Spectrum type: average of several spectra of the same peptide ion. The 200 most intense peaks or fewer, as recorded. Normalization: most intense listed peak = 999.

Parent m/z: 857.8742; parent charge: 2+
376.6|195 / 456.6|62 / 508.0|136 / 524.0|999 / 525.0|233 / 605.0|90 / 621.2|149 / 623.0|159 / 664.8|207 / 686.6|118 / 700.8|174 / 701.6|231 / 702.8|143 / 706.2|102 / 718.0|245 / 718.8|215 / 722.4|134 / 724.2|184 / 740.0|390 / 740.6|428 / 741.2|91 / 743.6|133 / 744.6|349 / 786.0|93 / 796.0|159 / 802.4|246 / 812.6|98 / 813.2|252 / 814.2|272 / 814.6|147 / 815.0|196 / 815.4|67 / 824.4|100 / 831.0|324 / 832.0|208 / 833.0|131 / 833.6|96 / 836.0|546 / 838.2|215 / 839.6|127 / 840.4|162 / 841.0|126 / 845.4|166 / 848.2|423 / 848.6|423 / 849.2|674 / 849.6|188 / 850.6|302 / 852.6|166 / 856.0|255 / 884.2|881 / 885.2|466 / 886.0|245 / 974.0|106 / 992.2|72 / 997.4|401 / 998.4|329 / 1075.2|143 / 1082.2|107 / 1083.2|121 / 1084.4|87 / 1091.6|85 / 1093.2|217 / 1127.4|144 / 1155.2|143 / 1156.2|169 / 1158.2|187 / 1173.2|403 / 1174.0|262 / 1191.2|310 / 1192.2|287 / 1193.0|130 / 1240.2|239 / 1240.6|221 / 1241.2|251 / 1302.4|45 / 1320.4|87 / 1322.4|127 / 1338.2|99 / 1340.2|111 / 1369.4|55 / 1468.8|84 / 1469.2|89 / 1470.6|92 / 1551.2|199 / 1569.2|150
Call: GC(+57.02)QENEIC(+57.02)TVFETK - 0.99
Mods: carbamidomethylation on C2 and carbamidomethylation on C8 | Elemental formula: C70H111N19O27S2 | Calculated monoisotopic mass: 1713.7338 Da | Intensity explained: 37% | Cleavages seen: 8 of 13 | Order not shown by the fragments: G1-Q3, N5-E6, E12-K14
Annotated peaks: [(524.0, "y4"), (525.0, "y4 iso1"), (623.0, "y5"), (706.2, "y6-18"), (718.0, "b6"), (724.2, "y6"), (813.2, "b7-18"), (831.0, "b7"), (832.0, "b7 iso1"), (848.6, "parent-18^2"), (884.2, "y7"), (885.2, "y7 iso1"), (997.4, "y8"), (1075.2, "b9-17"), (1173.2, "b10-18"), (1174.0, "b10-18 iso1"), (1191.2, "b10"), (1192.2, "b10 iso1"), (1240.2, "y10"), (1320.4, "b11-18"), (1338.2, "b11"), (1369.4, "y11")]

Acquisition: The material is from Danio rerio. The technique used to fragment the peptides was CID. Fragment m/z values are accurate only to about 0.5.